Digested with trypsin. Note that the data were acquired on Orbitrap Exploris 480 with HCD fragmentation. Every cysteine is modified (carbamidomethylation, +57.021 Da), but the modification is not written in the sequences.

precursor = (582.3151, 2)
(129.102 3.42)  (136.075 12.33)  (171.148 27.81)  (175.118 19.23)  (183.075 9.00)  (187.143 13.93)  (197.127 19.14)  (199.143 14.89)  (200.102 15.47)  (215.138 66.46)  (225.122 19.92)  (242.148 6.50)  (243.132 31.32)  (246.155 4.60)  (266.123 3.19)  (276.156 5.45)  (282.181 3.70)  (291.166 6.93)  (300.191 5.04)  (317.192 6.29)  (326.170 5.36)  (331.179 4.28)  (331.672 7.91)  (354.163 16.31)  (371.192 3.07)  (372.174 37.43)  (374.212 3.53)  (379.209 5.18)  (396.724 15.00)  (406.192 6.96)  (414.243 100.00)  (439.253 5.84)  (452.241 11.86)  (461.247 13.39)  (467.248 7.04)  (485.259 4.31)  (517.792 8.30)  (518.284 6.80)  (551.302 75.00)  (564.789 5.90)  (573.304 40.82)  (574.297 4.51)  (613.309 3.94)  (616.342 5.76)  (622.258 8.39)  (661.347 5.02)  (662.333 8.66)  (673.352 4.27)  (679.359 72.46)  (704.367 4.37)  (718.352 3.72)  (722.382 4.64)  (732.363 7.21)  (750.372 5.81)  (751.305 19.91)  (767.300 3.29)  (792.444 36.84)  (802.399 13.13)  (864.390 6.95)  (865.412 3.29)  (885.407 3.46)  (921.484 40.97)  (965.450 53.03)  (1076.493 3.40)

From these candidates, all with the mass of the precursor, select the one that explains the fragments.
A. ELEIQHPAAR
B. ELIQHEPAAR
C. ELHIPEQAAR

It's A: ELEIQHPAAR. The matched b and y ions number 17 for A, 9 for B and 8 for C.

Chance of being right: 90%
Identified fragments: 175.118 y1, 215.138 a2, 225.122 b2-H2O, 242.148 internal IQ, 243.132 b2, 246.155 y2, 266.123 internal QH, 276.156 y5^2, 317.192 y3, 331.672 y6-NH3^2, 354.163 b3-H2O, 371.192 internal EIQ, 372.174 b3, 379.209 internal IQH, 396.724 y7^2, 414.243 y4, 452.241 y8-H2O^2, 461.247 y8^2, 467.248 b4-H2O, 485.259 b4, 517.792 y9^2, 551.302 y5, 573.304 precursor-H2O^2, 613.309 b5, 662.333 y6-NH3, 679.359 y6, 722.382 a6, 732.363 b6-H2O, 750.372 b6, 792.444 y7, 921.484 y8